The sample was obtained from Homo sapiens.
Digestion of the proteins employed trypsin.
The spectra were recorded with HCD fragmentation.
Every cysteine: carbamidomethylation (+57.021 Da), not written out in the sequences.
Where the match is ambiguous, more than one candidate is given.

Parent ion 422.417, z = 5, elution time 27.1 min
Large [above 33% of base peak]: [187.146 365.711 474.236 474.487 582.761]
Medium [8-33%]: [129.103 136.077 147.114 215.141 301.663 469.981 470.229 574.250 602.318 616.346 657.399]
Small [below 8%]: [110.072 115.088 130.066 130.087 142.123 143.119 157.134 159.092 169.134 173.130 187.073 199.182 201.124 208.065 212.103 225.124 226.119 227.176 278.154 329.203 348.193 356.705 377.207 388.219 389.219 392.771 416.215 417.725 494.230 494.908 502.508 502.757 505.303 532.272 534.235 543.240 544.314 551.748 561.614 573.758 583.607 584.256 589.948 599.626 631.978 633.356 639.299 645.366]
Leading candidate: TIPNHKEQEWDPQKTEK (near certain)
Elemental formula: C92H142N26O31 | Bonds covered: 8 of 16 | Protein's organism: Homo sapiens | Order not shown by the fragments: T1-I2, H5-D11, T15-E16
Ions assigned:
mz,ion
147.114,y1
377.207,y3
505.303,y4
633.356,y5
365.711,y6^2
561.614,y13^3
599.626,y14^3
631.978,y15^3
215.141,b2
129.103,y1-H2O
130.087,y1-NH3
130.066,y2-NH3^2
616.346,y5-NH3
356.705,y6-H2O^2
187.146,a2
110.072,immonium H
159.092,immonium W